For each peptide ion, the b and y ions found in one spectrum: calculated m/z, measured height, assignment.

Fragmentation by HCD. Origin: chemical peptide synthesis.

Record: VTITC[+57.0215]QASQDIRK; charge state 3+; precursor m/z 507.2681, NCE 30
147.113	7	y1
201.123	30	b2
303.214	6	y2
416.298	18	y3
473.259	4	y8++
531.325	9	y4
553.275	40	y9++
603.798	100	y10++
659.383	9	y5
660.340	82	y11++
703.344	2	b6
710.864	66	y12++
746.416	26	y6
817.453	23	y7
945.511	18	y8
1105.542	9	y9
1206.590	8	y10

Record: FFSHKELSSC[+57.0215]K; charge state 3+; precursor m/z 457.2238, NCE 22
295.144	10	b2
324.169	2	b5++
388.690	5	b6++
394.175	3	y3
426.218	5	y7++
445.232	10	b7++
481.208	11	y4
488.748	1	b8++
494.748	8	y8++
538.264	100	y9++
594.292	6	y5
611.798	45	y10++
723.334	4	y6
851.429	3	y7

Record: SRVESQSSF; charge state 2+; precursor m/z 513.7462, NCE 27
166.086	100	y1
244.140	5	b2
253.118	53	y2
280.145	2	b5++
340.150	14	y3
343.209	5	b3
344.175	11	b6++
387.691	10	b7++
431.207	7	b8++
472.251	24	b4
555.241	3	y5
559.283	15	b5
687.342	85	b6
774.374	67	b7
861.406	74	b8

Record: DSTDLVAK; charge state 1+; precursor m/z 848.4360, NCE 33
147.113	13	y1
203.066	19	b2
218.150	38	y2
304.114	12	b3
317.218	33	y3
419.141	100	b4
430.302	19	y4
532.225	70	b5
545.329	6	y5
631.293	21	b6
646.377	4	y6
702.330	4	b7
733.409	8	y7

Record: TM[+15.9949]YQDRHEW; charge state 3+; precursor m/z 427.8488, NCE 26
205.097	8	y1
249.090	10	b2
314.154	3	y4++
334.140	2	y2
406.174	2	b6++
435.696	6	y6++
471.199	2	y3
474.703	8	b7++
517.228	100	y7++
539.225	10	b8++
590.746	47	y8++
627.300	2	y4
742.327	4	y5
870.385	3	y6

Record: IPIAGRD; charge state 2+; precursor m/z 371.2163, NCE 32
211.144	14	b2
314.674	39	y6++
347.167	7	y3
418.204	100	y4
531.289	73	y5
628.341	40	y6

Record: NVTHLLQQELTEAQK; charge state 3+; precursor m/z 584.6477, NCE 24
147.113	8	y1
214.119	27	b2
275.171	5	y2
283.158	1	b5++
288.653	6	y5++
339.700	5	b6++
345.195	9	y6++
346.208	13	y3
403.730	32	b7++
409.716	2	y7++
452.225	4	b4
467.759	39	b8++
473.746	11	y8++
475.251	23	y4
532.280	59	b9++
537.775	9	y9++
565.309	17	b5
576.299	100	y5
588.822	7	b10++
639.346	7	b11++
678.393	45	b6
689.383	91	y6
719.388	3	y12++
739.386	2	b13++
769.912	66	y13++
806.452	41	b7
818.425	53	y7
819.446	17	y14++
934.510	12	b8
946.484	31	y8
1063.553	18	b9
1074.543	3	y9
1176.637	2	b10
1187.627	1	y10
1300.711	2	y11

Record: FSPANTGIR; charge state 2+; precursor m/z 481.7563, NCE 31
175.119	4	y1
235.108	12	b2
345.224	6	y3
364.706	100	y7++
408.222	5	y8++
446.272	9	y4
560.315	42	y5
631.352	44	y6
728.405	80	y7
815.437	7	y8

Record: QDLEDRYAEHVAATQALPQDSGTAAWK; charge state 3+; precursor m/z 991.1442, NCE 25
530.757	2	y10++
629.278	3	b10++
678.813	3	b11++
714.331	4	b12++
749.850	4	b13++
800.374	2	b14++
864.403	4	b15++
899.921	13	b16++
956.463	15	b17++
990.992	24	y19++
991.448	100	b8
1060.506	17	y10
1173.590	3	y11
1244.627	3	y12
1372.686	1	y13
1473.733	1	y14

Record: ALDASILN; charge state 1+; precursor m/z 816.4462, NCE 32
133.061	11	y1
185.128	37	b2
246.145	34	y2
300.155	100	b3
371.193	39	b4
458.225	69	b5
571.309	23	b6

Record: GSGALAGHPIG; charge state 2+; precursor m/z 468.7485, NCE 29
145.061	21	b2
189.123	3	y2
202.082	19	b3
273.119	52	b4
286.176	69	y3
332.692	17	y7++
386.203	13	b5
423.235	11	y4
440.238	2	y10++
457.241	4	b6
480.257	45	y5
551.294	100	y6
651.321	3	b8
664.378	68	y7
735.415	10	y8
792.436	23	y9

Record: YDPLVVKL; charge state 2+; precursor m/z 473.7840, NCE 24
132.102	6	y1
260.197	4	y2
279.098	15	b2
334.739	100	y6++
359.265	4	y3
376.150	2	b3
458.334	6	y4
489.234	1	b4
571.418	6	y5
588.303	3	b5
668.471	63	y6
687.371	2	b6

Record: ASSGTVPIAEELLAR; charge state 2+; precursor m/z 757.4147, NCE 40
159.076	7	b2
175.119	16	y1
246.108	7	b3
246.156	5	y2
303.130	1	b4
359.240	4	y3
404.178	3	b5
472.324	12	y4
506.295	3	y9++
601.367	10	y5
730.409	5	y6
801.446	16	y7
914.531	6	y8
1011.583	100	y9
1110.652	7	y10
1211.699	2	y11
1268.721	2	y12
1355.753	1	y13